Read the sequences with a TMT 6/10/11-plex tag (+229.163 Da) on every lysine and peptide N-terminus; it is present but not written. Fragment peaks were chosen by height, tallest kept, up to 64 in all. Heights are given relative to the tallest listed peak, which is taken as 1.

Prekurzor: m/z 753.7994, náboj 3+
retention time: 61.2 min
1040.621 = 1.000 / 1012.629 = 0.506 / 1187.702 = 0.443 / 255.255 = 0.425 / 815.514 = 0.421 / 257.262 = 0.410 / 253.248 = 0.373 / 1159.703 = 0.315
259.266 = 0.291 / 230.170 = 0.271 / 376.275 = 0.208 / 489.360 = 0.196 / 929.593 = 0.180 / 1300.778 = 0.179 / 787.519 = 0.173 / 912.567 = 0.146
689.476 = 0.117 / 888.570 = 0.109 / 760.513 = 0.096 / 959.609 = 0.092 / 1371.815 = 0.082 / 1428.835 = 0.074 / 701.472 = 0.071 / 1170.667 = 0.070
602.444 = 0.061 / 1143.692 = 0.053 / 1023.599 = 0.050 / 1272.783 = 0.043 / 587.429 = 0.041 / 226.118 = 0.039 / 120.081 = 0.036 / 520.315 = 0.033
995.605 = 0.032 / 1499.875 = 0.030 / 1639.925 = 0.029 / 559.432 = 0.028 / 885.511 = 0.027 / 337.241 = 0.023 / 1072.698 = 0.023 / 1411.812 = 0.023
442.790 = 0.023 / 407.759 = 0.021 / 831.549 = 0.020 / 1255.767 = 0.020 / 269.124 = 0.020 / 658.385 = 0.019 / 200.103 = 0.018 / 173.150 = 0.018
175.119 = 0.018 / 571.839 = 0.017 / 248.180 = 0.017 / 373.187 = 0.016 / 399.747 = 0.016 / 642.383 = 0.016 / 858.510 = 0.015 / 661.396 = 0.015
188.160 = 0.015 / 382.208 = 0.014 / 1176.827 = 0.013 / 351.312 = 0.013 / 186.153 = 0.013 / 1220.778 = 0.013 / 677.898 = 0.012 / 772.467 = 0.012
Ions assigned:
376.275,y(1) +K
489.360,y(2) +L
602.444,y(3) +I
689.476,y(4) +S
760.513,y(5) +A
831.549,y(6) +A
888.570,y(7) +G
959.609,y(8) +A
1072.698,y(9) +L
587.429,b(1) +K
701.472,b(2) +N
815.514,b(3) +N
912.567,b(4) +P
1040.621,b(5) +Q
1187.702,b(6) +F
1300.778,b(7) +L
1371.815,b(8) +A
1428.835,b(9) +G
1499.875,b(10) +A
399.747,b(3)-NH3²⁺
1023.599,b(5)-NH3
1170.667,b(6)-NH3
642.383,b(7)-NH3²⁺
677.898,b(8)-NH3²⁺
1411.812,b(9)-NH3
1639.925,b(12)-H2O
559.432,a(1)
787.519,a(3)
1012.629,a(5)
1159.703,a(6)
1272.783,a(7)
200.103,internal AGA
226.118,internal PQ
373.187,internal PQF
120.081,imm(F)
230.170,whole tag
Match: KNNPQFLAGAASILK, very high, 99%
PTMs: only the fixed ones
Chemical formula: C95[13C]12H178N23[15N]3O26
Monoisotopic mass: 2258.3719 Da
Bond coverage: 14 of 14
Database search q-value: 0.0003
Protein match: Cupin type-1 domain-containing protein (KIW84_076090, A0A9D4VX01)
Residues whose order the peaks leave open: none

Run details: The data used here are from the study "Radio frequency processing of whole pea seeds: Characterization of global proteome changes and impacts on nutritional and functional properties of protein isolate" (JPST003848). Derived from Lathyrus oleraceus subsp. oleraceus. The sample: material: seed protein isolate. Digestion of the proteins employed trypsin. Spectrometer: Q Exactive.